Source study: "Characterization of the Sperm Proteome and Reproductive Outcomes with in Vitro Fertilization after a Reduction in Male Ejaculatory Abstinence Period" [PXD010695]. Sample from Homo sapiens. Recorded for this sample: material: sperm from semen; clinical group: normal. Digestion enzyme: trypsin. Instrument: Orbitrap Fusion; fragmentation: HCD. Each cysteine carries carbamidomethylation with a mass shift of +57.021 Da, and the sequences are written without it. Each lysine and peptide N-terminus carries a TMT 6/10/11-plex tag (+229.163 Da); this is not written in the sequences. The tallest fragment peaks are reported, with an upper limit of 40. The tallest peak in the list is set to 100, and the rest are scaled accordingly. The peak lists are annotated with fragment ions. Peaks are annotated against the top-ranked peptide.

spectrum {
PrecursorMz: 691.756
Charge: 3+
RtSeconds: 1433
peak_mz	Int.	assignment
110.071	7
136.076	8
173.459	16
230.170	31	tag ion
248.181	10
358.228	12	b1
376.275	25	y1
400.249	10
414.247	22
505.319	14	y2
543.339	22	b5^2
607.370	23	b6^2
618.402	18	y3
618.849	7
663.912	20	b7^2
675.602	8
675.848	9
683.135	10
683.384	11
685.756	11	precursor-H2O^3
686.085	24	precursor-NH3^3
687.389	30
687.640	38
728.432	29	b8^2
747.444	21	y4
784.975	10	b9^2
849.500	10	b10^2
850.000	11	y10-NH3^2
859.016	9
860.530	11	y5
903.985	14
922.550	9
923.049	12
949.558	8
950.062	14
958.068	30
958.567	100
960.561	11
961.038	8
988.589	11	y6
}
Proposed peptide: QQKLEQLELEK (confident)
Molecular formula: C84[13C]12H164N19[15N]3O27
Intensity explained: 43%
Source protein: Protein FAM107B (FAM107B, Q9H098)
Protein positions: 88-98
Stretches of unproven order: Q2-E5